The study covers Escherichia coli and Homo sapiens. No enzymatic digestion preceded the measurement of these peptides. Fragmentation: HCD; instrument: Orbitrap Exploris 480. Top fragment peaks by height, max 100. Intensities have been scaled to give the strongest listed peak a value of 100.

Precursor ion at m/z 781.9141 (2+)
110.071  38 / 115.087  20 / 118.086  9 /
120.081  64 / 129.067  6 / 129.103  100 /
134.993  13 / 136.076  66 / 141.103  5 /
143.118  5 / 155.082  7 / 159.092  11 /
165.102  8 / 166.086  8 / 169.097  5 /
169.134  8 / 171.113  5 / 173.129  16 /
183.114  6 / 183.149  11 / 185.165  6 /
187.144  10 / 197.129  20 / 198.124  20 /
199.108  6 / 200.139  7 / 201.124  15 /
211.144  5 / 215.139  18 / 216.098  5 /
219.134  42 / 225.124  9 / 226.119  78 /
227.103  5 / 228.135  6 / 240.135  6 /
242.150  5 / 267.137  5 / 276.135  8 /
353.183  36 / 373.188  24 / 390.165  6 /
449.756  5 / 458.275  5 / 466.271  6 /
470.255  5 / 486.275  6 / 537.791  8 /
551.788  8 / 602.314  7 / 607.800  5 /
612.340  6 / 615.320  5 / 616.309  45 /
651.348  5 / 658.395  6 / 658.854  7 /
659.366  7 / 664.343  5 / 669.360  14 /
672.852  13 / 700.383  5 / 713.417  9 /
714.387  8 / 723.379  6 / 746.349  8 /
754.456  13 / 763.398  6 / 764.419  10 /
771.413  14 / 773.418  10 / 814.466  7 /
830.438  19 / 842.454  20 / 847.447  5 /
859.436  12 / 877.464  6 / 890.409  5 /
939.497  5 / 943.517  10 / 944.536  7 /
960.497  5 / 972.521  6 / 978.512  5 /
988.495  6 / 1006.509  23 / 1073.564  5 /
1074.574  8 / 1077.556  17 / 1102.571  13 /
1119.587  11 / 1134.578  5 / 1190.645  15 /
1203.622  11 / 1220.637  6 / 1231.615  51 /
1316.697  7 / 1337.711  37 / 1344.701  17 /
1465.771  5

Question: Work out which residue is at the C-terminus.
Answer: Valine (V)

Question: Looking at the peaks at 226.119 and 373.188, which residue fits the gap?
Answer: The gap amounts to 147.069; the matching residue is phenylalanine (F) at residue mass 147.068.

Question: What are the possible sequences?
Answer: PQFIAREPYELTV
ID confidence: 99%

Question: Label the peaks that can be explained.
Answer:
m/z 118.086: y1
m/z 120.081: F immonium
m/z 136.076: Y immonium
m/z 187.144: int LT-28
m/z 197.129: int LT-18
m/z 198.124: a2
m/z 199.108: int EP-28
m/z 201.124: y2-18
m/z 215.139: int LT
m/z 219.134: y2
m/z 226.119: b2
m/z 227.103: int EP
m/z 276.135: int QF
m/z 373.188: b3
m/z 390.165: int EPY
m/z 458.275: a4
m/z 470.255: b8^2
m/z 486.275: b4
m/z 551.788: b9^2
m/z 607.800: b10-17^2
m/z 616.309: b10^2
m/z 664.343: b11-17^2
m/z 669.360: y11^2
m/z 672.852: b11^2
m/z 713.417: b6
m/z 723.379: b12^2
m/z 842.454: b7
m/z 939.497: b8
m/z 1074.574: a9
m/z 1077.556: y9
m/z 1102.571: b9
m/z 1190.645: y10
m/z 1203.622: a10
m/z 1231.615: b10
m/z 1316.697: a11
m/z 1337.711: y11
m/z 1344.701: b11
m/z 1465.771: y12

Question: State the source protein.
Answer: RNA-binding protein with multiple splicing (RBPMS, Q93062, Homo sapiens), residues 125 to 137.

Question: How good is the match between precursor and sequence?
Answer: The mass error is -0.3 ppm, as the calculated m/z is 781.9143.